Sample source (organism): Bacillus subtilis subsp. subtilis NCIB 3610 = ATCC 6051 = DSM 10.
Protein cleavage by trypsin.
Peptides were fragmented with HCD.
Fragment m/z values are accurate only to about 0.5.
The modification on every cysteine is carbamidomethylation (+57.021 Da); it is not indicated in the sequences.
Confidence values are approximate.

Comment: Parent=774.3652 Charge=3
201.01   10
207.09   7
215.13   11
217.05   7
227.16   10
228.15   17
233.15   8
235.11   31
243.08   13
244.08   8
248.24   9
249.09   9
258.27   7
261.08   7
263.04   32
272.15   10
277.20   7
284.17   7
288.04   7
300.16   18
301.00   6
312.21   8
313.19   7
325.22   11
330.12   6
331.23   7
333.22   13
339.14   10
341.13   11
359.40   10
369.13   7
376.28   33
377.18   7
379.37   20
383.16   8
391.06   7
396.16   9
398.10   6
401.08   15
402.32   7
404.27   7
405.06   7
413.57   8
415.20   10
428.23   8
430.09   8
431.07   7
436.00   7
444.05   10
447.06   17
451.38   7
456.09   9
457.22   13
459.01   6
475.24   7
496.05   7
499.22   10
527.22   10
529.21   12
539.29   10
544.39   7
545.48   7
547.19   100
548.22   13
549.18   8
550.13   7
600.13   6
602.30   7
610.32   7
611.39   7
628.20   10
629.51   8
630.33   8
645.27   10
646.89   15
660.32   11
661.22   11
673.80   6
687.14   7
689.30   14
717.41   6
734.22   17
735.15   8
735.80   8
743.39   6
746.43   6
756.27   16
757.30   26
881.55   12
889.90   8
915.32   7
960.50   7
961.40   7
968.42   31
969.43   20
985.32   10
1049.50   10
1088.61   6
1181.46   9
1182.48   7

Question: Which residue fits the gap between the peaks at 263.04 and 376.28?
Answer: The step is 113.24; leucine or isoleucine (L/I) has residue mass 113.08 and matches it.

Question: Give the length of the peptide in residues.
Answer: 21 residues long.

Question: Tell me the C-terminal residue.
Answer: K, that is, lysine.

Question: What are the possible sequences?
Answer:
* DFLYIGMGNQDVSFSSLNGEK: very strong, 99%

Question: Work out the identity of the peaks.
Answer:
a2 235.11
b2 263.04
y3 333.22
b3 376.28
b3 iso1 377.18
y4 447.06
b4 539.29
b11++ 628.20
y7 734.22
y7 iso1 735.15
b16++ or y8 881.55
y9 968.42
y9 iso1 969.43

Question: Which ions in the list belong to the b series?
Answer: b2, b3, b4 and b11.

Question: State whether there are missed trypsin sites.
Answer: No missed sites.